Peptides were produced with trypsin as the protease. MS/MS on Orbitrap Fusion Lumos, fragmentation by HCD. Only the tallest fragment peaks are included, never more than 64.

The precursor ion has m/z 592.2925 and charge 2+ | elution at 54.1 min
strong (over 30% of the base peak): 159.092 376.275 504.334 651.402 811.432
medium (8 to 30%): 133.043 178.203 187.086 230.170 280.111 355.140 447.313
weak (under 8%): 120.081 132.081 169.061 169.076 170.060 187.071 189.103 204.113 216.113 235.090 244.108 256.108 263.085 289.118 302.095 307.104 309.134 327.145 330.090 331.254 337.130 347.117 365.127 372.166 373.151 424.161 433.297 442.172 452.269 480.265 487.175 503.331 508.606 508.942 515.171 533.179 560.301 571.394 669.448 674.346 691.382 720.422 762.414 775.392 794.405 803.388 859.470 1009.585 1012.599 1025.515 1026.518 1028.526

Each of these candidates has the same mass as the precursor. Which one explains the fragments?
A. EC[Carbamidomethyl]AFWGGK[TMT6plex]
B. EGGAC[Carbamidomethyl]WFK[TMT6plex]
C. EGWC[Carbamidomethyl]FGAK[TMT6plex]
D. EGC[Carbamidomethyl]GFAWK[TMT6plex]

(C)
How many b and y ions match? 2 for A, 2 for B, 8 for C and 2 for D.

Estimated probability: 99%
Assigned peaks: 120.081: imm(F); 133.043: imm(C(cam)); 159.092: imm(W); 169.061: b2-H2O; 187.071: b2; 216.113: internal GW-CO; 230.170: tag ion; 244.108: internal GW; 347.117: internal WC[Carbamidomethyl]; 355.140: b3-H2O; 365.127: internal C[Carbamidomethyl]FG; 373.151: b3; 376.275: y1; 447.313: y2; 504.334: y3; 515.171: b4-H2O; 533.179: b4; 651.402: y4; 794.405: y5-NH3; 811.432: y5